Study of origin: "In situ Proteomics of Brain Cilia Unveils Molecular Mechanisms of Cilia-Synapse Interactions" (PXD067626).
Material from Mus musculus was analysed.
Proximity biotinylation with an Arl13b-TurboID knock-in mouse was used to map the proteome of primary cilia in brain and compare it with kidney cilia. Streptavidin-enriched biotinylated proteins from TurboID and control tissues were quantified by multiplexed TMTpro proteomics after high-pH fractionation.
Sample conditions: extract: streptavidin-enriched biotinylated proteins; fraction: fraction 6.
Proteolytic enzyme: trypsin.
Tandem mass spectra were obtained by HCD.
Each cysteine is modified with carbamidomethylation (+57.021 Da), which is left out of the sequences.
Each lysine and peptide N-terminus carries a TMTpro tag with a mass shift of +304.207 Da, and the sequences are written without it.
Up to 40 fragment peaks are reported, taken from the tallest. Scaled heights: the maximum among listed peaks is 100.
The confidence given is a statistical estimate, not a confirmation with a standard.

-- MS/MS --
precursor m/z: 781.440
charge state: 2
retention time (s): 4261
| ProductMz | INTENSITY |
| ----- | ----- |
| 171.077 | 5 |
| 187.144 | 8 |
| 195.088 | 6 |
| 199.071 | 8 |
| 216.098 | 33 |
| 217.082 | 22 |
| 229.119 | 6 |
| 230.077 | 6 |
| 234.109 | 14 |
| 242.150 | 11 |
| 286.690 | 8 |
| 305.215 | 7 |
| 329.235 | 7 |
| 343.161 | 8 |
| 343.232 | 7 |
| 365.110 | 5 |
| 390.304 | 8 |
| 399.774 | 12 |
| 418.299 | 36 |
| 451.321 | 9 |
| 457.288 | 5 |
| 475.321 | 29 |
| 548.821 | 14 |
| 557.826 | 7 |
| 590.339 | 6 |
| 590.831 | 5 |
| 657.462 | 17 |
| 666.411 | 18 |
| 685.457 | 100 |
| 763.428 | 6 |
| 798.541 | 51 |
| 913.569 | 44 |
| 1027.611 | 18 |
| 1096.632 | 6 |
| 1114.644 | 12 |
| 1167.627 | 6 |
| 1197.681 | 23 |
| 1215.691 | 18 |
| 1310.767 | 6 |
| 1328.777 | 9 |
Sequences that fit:
1. IGPILDNSTLQS	0.99
Modified residues: only the fixed ones | Molecular formula: C62[13C]7H117N15[15N]2O23 | Monoisotopic mass: 1560.8684 Da | Matched intensity: 77% | From protein: Serine/threonine-protein phosphatase 2A 65 kDa regulatory subunit A alpha isoform (Ppp2r1a, Q76MZ3) | Position in protein: 547-558 | Protein's organism: Mus musculus | Observed mass: 1560.865 Da | Termini: one end was not made by the enzyme
Peak identities:
- y2, 234.109
- b1, 418.299
- b2, 475.321
- b4, 685.457
- b5, 798.541
- b6, 913.569
- b7, 1027.611
- b8, 1114.644
- b9, 1215.691
- b10, 1328.777
- y2-H2O, 216.098
- y2-NH3, 217.082
- b8-H2O, 1096.632
- b9-H2O, 1197.681
- b10-H2O, 1310.767
- a1, 390.304
- a4, 657.462
- int(LD), 229.119
- int(DN), 230.077
- int(LQ), 242.150
- int(LDN), 343.161
- cleaved tag, 305.215